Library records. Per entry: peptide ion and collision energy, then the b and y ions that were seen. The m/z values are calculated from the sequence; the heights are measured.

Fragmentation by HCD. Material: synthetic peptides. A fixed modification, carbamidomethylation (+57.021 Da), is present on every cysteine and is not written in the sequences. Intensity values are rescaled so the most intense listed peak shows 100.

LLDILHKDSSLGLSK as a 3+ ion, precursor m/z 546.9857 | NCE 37
147.113 36 y1
227.175 30 b2
234.145 86 y2
342.202 45 b3
347.229 14 y3
404.250 39 y4
455.286 3 b4
467.764 8 y9^2+
517.334 12 y5
536.293 100 y10^2+
592.835 34 y11^2+
604.366 10 y6
649.377 24 y12^2+
691.398 27 y7
706.891 80 y13^2+
763.433 41 y14^2+
806.425 64 y8
934.520 91 y9
1071.579 51 y10
1122.615 2 b10
1184.663 10 y11
1292.721 4 b12

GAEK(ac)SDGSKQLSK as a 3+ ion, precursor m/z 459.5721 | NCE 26
129.066 31 b2
147.113 6 y1
234.145 9 y2
258.108 3 b3
345.711 1 y6^2+
347.229 3 y3
374.222 17 y7^2+
428.214 3 b4
431.735 7 y8^2+
475.251 38 y9^2+
560.304 68 y10^2+
603.382 2 y5
624.825 100 y11^2+
630.273 1 b6
660.344 1 y12^2+
690.414 1 y6
747.436 7 y7
862.463 4 y8
949.495 11 y9